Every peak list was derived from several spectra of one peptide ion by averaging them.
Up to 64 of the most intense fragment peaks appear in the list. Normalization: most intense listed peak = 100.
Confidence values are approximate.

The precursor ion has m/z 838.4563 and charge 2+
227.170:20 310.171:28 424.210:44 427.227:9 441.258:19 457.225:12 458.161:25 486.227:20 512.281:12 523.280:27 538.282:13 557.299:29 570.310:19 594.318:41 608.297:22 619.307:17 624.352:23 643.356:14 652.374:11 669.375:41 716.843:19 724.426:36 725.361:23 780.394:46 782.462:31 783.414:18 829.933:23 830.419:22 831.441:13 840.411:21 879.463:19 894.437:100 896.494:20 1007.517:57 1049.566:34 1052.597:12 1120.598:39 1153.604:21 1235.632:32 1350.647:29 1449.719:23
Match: LIVDDLLNWAVNYK
ID confidence: almost certain
Next best: none close
Modified residues: none; Formula: C79H122N18O22; Theoretical neutral mass: 1674.8981 Da; Intensity explained: 67%
Labelled peaks:
227.170,b2
310.171,y2
424.210,y3
441.258,b4
457.225,internal-DDLL
523.280,y4
538.282,b5-18
594.318,y5
669.375,b6
716.843,y12-17^2
725.361,y12^2
780.394,y6
782.462,b7
829.933,p-17^2
879.463,b8-17
894.437,y7
896.494,b8
1007.517,y8
1120.598,y9
1153.604,b10
1235.632,y10
1350.647,y11
1449.719,y12

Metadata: Sample source (organism): Zea mays. Fragmentation technique: CID.